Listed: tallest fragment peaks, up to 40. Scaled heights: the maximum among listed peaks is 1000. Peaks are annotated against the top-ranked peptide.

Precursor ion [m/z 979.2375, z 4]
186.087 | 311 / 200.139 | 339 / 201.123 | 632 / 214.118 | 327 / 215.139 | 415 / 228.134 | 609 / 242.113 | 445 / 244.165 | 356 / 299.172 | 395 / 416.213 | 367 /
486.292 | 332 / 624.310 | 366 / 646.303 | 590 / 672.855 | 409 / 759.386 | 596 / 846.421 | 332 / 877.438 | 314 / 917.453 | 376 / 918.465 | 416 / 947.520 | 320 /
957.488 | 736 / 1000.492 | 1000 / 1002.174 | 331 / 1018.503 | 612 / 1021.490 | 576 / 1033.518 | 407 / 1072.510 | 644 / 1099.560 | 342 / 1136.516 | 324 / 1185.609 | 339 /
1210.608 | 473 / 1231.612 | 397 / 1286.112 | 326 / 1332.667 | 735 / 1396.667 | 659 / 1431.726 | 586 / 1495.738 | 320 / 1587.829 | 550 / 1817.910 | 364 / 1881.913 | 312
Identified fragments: 624.31 is y5; 1021.49 is y8 +HM[+15.9949]L; 1136.52 is y9 +D; 1396.67 is y11 +FL; 1495.74 is y12 +V; 1881.91 is y16; 1033.52 is y18++ +AI; 646.30 is b6; 759.39 is b7 +I; 846.42 is b8 +S; 917.45 is b9 +A; 1018.50 is b10 +T; 1231.61 is b12 +VN; 672.86 is b13++ +L; 957.49 is y8-CH4SO; 1332.67 is y11-CH4SO; 1587.83 is y14-CH4SO; 1817.91 is y16-CH4SO; 1000.49 is b10-H2O; 1099.56 is b11-H2O; 1072.51 is b22-H2O++; 200.14 is int. NL-CO; 201.12 is int. IS; 214.12 is int. VN; 215.14 is int. LT; 228.13 is int. NL
Peptide call: KTAETDISATVNLDGSGTSAIETGVVFLDHM[+15.9949]LTNFSR
Estimated probability: 90%
Mods: oxidation on M31 | Error: +4.0 ppm | Intensity explained: 71% | Bonds covered: 14 of 36 | Residues whose order the peaks leave open: K1-D6, V11-N12, D14-S19, A20-I21, E22-V25, F27-L28, H30-L32, T33-R37

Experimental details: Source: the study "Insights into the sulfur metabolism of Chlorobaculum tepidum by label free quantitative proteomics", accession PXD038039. The specimen is from Chlorobaculum tepidum TLS. Label-free proteomics of the green sulfur bacterium Chlorobaculum tepidum at different metabolic states: sulfur production (10 h), start (20 h) and end (40 h) of sulfur consumption after incubation. Whole cell lysates and purified extracellular sulfur globules were analysed. The proteins were cleaved with trypsin. Fragmentation | HCD.